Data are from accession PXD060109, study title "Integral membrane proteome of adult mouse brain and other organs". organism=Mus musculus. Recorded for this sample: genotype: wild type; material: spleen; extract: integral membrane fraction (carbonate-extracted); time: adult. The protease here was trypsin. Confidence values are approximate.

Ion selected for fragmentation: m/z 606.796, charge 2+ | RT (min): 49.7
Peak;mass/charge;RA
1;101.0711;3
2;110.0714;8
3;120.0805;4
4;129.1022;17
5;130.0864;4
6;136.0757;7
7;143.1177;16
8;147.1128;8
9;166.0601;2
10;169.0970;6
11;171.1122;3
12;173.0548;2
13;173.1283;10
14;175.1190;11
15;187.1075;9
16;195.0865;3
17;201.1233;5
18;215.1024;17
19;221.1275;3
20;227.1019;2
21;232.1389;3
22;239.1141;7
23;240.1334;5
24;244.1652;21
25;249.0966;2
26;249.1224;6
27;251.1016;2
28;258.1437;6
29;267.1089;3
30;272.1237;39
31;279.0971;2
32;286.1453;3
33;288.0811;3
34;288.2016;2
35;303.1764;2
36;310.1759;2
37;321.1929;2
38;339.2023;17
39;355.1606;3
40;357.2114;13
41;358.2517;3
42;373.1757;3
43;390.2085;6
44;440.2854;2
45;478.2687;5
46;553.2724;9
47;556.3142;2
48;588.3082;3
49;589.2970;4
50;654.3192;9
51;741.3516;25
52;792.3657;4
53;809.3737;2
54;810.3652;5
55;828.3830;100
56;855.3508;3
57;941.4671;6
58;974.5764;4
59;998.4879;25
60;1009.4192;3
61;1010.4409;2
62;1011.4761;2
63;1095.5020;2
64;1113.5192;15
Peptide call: VDGISSTYSQR, 0.99
PTMs: none
Share of listed intensity explained: 64%
Bonds covered: 10 of 10
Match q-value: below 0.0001
From protein: Integrin alpha-4 (Itga4, Q00651)
Residues: 414-424
Organism: Mus musculus
Precursor neutral mass: 1211.577 Da
Order not shown by the fragments: none
Interpreted peaks: 828.3830 is y_7+ | 272.1237 is b_3+ | 741.3516 is y_6+ | 998.4879 is y_9+ | 215.1024 is b_2+ | 143.1177 is internal GI-CO | 1113.5192 is y_10+ | 175.1190 is y_1+ | 173.1283 is internal IS-CO | 654.3192 is y_5+ | 553.2724 is y_4+ | 187.1075 is a_2+ | 136.0757 is imm. Y | 390.2085 is y_3+ | 258.1437 is internal GIS | 941.4671 is y_8+ | 810.3652 is y_7-H2O+ | 201.1233 is internal IS | 240.1334 is internal GIS-H2O | 171.1122 is internal GI | 101.0711 is imm. Q | 173.0548 is internal DG | 251.1016 is internal YS | 303.1764 is y_2+ | 1095.5020 is y_10-H2O+